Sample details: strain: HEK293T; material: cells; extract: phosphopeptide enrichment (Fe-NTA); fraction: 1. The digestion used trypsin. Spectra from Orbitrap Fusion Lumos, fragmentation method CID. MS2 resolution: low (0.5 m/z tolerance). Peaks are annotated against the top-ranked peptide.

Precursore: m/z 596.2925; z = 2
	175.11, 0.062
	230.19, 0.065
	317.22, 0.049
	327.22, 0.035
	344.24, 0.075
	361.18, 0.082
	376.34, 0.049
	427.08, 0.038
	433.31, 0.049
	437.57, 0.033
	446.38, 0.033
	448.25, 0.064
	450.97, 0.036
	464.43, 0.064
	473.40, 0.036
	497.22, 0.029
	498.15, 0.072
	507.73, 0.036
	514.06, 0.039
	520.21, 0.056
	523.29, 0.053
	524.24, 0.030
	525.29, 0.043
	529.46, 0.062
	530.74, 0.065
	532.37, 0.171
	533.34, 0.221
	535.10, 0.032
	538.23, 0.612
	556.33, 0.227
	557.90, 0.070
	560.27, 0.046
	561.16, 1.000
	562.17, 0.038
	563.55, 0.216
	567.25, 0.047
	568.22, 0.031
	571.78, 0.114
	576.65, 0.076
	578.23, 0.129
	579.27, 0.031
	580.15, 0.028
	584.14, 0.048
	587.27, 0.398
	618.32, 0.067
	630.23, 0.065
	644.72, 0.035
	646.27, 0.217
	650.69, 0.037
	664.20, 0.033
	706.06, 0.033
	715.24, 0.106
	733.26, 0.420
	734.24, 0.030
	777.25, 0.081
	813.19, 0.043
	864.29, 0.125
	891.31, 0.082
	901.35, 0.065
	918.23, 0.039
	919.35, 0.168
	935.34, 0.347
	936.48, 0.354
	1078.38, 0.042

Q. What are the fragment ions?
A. y_1 at 175.11; y_2 at 361.18; y_3 at 448.25; y_4 at 561.16; b_1 at 317.22; b_2 at 464.43; y_2-NH3 at 344.24; y_5-H3PO4 at 630.23; y_6-H3PO4 at 777.25; b_2-H2O at 446.38; b_3-H3PO4 at 533.34; b_4-H3PO4 at 646.27; b_5-H3PO4 at 733.26; b_6-H3PO4 at 919.35; parent-H2O^2+ at 587.27; y_4 iso1 at 562.17; b_5-H3PO4 iso1 at 734.24

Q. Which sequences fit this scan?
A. [TMT6plex]-SFS[Phospho]LSWR (highly likely)

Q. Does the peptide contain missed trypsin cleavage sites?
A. It has none.

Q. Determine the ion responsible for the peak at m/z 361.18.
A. Ion y_2 is the peak at m/z 361.18: the last 2 residues (WR), charge 1+.